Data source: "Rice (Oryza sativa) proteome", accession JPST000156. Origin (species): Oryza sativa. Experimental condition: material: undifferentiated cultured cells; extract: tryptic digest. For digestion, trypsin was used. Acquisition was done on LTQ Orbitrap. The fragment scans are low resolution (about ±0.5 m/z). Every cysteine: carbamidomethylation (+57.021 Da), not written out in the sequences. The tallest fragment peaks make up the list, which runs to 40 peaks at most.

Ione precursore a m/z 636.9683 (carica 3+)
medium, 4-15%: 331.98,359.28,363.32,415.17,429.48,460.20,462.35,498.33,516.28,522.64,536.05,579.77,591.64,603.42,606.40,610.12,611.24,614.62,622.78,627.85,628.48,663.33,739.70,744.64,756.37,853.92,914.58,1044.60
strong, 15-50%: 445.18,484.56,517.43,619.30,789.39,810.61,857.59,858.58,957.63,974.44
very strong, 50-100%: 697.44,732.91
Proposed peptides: {"DSEIAMGGYQPYHLATR": "90%"}
PTMs: none; Molecular formula: C83H125N23O27S; Theoretical neutral mass: 1907.8836 Da; Precursor mass error: -0.3 ppm; Matched intensity: 48%; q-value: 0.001
Peak identities: 460.20 is y4 | 857.59 is y7 | 429.48 is y7++ | 603.42 is y10++ | 697.44 is y12++ | 732.91 is y13++ | 789.39 is y14++ | 853.92 is y15++ | 331.98 is b3 | 445.18 is b4 | 516.28 is b5 | 498.33 is b5-H2O | 619.30 is a6